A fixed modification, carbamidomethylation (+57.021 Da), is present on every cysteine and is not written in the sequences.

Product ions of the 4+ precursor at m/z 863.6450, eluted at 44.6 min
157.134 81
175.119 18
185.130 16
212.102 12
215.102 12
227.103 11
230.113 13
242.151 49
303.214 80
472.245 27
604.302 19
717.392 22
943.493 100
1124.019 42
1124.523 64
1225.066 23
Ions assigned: y1 (175.12); y2 (303.21); y5 (604.30); y6 (717.39); y8 (943.49); y8(2+) (472.25); y21(2+) (1124.02); b2 (185.13); b3 (242.15); a2 (157.13); int NP (212.10); int PE (227.10); int GAT (230.11); y21(2+) 13C (1124.52)
Candidate: AIGATSDATSESNPTDSGDKTENSTAPELGEDKR [low]
Measured neutral mass: 3450.551 Da

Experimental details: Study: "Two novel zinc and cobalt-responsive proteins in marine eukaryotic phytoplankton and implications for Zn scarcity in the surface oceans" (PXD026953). Sample conditions: organism: Thalassiosira pseudonana; strain: CCMP1335; material: whole cells; treatment: cobalt added (no zinc); time: log phase; medium: EDTA-buffered trace metal seawater medium. Protease: trypsin. The spectra were recorded on Q Exactive.